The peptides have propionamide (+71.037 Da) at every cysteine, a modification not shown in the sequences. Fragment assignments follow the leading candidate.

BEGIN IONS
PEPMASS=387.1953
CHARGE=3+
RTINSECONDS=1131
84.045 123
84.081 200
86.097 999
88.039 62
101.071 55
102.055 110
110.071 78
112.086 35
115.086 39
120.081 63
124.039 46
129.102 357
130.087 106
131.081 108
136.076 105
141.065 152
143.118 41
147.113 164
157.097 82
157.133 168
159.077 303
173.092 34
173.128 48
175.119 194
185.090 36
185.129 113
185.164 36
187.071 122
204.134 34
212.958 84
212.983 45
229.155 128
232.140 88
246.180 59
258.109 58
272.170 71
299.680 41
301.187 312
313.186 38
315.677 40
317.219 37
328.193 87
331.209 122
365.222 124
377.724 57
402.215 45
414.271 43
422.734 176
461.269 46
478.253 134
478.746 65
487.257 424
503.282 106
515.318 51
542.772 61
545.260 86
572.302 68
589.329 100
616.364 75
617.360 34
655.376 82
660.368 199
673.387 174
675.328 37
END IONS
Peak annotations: 175.119 -> y1 +R, 232.140 -> y2 +G, 331.209 -> y3 +V, 365.222 -> y6(2+) +REL, 422.734 -> y7(2+) +D, 487.257 -> y8(2+) +E, 187.071 -> b2 +GE, 478.253 -> y8-H2O(2+), 478.746 -> y8-NH3(2+), 542.772 -> y9-H2O(2+), 159.077 -> a2, 84.045 -> immonium E-H2O, 86.097 -> immonium L/I, 88.039 -> immonium D, 102.055 -> immonium E, 112.086 -> immonium R-NH3
Ranked matches:
- GEEDRELVGR | 99%
Modifications: none
Formula: C46H78N16O19
Calculated mass: 1158.5629 Da
Error: +1.0 ppm
Share of listed intensity explained: 42%
Bond coverage: 6 of 9
Protein match: Pre-B-cell leukemia transcription factor-interacting protein 1 (PBXIP1, A6QLY7)
Organism: Bos taurus
Measured neutral mass: 1158.564 Da
Probably mixed in: VGTTLPGK (2+, m/z 386.73): 147.113 -> y1, 157.097 -> b2, 204.134 -> y2, 301.187 -> y3, 414.271 -> y4, 515.318 -> y5, 616.364 -> y6, 673.387 -> y7

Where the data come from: Sample from Bos taurus. The sample: strain: German Holstein; material: kidney cortex and medulla; medium: total mixed ration, 15% crude protein. The sample was digested using trypsin. The mass spectrometer used for acquisition was Q Exactive HF.